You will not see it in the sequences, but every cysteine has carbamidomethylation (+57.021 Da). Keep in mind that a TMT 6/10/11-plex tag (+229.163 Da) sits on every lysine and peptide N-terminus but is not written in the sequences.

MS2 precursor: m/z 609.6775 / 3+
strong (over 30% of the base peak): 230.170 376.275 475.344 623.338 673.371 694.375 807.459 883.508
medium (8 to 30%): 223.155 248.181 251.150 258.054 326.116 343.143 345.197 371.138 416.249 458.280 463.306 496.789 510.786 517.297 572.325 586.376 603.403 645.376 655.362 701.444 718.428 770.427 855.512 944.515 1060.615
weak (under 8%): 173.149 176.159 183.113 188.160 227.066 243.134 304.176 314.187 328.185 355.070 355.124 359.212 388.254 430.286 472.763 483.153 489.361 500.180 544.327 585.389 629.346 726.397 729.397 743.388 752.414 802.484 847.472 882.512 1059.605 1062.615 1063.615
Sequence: DLNTPLHLACSK
Confidence: 0.99
Modifications: only the fixed ones
Monoisotopic mass: 1826.0126 Da
Explained intensity: 64%
Cleavages seen: 11 of 11
Source protein: Serine/threonine-protein phosphatase 6 regulatory ankyrin repeat subunit B (ANKRD44, Q8N8A2)
Protein's organism: Homo sapiens
Precursor neutral mass: 1826.011 Da
Annotated peaks: 376.28 = y1 +K, 463.31 = y2 +S, 623.34 = y3 +C, 694.38 = y4 +A, 807.46 = y5 +L, 944.52 = y6 +H, 472.76 = y6++, 345.20 = b1 +D, 458.28 = b2 +L, 572.33 = b3 +N, 673.37 = b4 +T, 770.43 = b5 +P, 883.51 = b6 +L, 510.79 = b7++ +H, 223.16 = y2-H2O++, 655.36 = b4-H2O, 752.41 = b5-H2O, 430.29 = a2, 544.33 = a3, 645.38 = a4, 855.51 = a6, 251.15 = LH internal, 230.17 = cleaved tag

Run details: Species sampled: Homo sapiens. Conditions of this sample: material: lung tissue; clinical group: never-smoker lung adenocarcinoma without EGFR or ALK alteration; extract: tryptic peptides, high-pH reversed-phase fraction, global proteome; fraction: 8. Enzyme used for proteolysis: trypsin. The spectra come from Q Exactive, and fragmentation was by HCD.